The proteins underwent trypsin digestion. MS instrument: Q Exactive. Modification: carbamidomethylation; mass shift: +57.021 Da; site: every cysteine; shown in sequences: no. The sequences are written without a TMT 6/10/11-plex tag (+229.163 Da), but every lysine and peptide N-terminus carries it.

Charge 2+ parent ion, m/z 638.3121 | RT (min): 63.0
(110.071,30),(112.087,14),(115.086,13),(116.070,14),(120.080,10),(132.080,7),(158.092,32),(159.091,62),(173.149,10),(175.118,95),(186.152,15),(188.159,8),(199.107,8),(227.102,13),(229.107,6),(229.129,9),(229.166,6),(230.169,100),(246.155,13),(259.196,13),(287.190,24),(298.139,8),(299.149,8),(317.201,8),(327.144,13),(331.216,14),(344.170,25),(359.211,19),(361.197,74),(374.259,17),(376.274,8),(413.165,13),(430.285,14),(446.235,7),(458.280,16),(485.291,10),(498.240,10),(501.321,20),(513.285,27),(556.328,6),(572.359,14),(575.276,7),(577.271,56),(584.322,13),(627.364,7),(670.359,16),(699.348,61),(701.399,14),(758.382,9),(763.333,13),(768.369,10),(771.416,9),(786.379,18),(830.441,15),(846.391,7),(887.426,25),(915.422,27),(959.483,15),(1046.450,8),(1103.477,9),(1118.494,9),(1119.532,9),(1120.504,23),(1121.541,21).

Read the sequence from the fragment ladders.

In neutral form, the 2+ precursor at m/z 638.3121 has a mass of 1274.610 Da.

y series, C-terminal residue first, counted from water plus a proton (19.018):
y1 175.118: +156.100 = R
y2 361.197: +186.079 = W
y4 577.271: +216.074 = a gap that could be D + T, or E + S
y? 763.333: +186.062 = a gap that could be W, or A + D, or E + G
From the end of the y ladder to the whole peptide (MH+): 512.28 = a gap that could be P + W, after taking off the terminal +229.16

b ladder from the N-terminus, baseline proton = 1.007:
b1 287.190: +286.183 = G with the terminal +229.16
b3 513.285: +226.095 = a gap that could be E + P
b4 584.322: +71.037 = A
b5 699.348: +115.026 = D
b6 786.379: +87.031 = S
b7 915.422: +129.043 = E
End of the b ladder to MH+ - H2O: 342.18 = a gap that could be R + W

Sequence with mass gaps: G[gap 226.095]ADSEWR.

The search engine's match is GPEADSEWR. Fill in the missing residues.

- PE: calculated 226.095, observed 226.095
Total: 1274.609 Da calculated, 1274.610 Da from the precursor.

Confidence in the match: confident
Explained peaks:
230.169 → whole tag
175.118 → y1
361.197 → y2
159.091 → W immonium
699.348 → b5
577.271 → y4
158.092 → y1-17
915.422 → b7
513.285 → b3
344.170 → y2-17
887.426 → a7
287.190 → b1
786.379 → b6
112.087 → R-17 immonium
259.196 → a1
584.322 → b4
763.333 → y6
413.165 → internal PEAD
227.102 → internal PE
485.291 → a3
768.369 → b6-18
758.382 → a6
199.107 → internal PE-28
298.139 → internal PEA
556.328 → a4